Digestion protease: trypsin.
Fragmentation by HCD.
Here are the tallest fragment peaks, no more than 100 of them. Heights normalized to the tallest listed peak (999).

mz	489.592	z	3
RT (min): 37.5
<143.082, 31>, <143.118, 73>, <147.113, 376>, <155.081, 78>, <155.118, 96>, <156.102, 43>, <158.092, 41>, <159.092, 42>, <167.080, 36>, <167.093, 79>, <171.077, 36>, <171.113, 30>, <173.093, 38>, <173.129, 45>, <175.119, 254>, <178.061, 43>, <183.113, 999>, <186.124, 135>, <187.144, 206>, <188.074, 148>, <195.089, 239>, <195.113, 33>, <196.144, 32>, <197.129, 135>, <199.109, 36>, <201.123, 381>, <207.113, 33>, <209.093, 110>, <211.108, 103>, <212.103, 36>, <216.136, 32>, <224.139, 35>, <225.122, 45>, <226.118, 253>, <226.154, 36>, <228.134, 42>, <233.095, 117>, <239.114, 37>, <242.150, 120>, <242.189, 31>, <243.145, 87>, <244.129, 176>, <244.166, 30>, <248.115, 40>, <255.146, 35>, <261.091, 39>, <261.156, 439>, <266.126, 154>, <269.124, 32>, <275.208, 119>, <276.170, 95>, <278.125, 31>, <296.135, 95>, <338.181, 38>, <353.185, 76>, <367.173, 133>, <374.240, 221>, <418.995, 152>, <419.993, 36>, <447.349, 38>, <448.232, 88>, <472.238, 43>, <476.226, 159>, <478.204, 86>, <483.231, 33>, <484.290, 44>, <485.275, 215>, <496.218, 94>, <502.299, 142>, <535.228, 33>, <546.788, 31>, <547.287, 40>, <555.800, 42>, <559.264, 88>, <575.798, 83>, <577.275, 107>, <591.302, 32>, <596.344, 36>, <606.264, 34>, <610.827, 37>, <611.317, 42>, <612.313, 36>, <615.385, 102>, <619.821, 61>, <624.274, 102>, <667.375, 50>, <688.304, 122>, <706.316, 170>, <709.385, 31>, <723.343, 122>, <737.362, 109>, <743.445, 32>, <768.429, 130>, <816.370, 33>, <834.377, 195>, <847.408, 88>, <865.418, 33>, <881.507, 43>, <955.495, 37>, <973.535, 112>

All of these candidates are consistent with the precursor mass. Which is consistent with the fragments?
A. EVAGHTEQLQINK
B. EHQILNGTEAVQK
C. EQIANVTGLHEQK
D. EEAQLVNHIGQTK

A.

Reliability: near certain, 99%
Fragment annotation: 147.113 = y1; 261.156 = y2; 374.240 = y3; 502.299 = y4; 615.385 = y5; 743.445 = y6; 973.535 = y8; 555.800 = y9 2+; 619.821 = y11 2+; 483.231 = b9 2+; 243.145 = y2-H2O; 244.129 = y2-NH3; 484.290 = y4-H2O; 485.275 = y4-NH3; 546.788 = y9-H2O 2+; 547.287 = y9-NH3 2+; 575.798 = y10-NH3 2+; 610.827 = y11-H2O 2+; 611.317 = y11-NH3 2+; 211.108 = b2-H2O; 476.226 = b5-H2O; 577.275 = b6-H2O; 706.316 = b7-H2O; 834.377 = b8-H2O; 201.123 = a2; 228.134 = internal VAG; 266.126 = internal AGH; 278.125 = internal GHT-H2O; 296.135 = internal GHT; 367.173 = internal AGHT; 472.238 = internal TEQL; 496.218 = internal HTEQ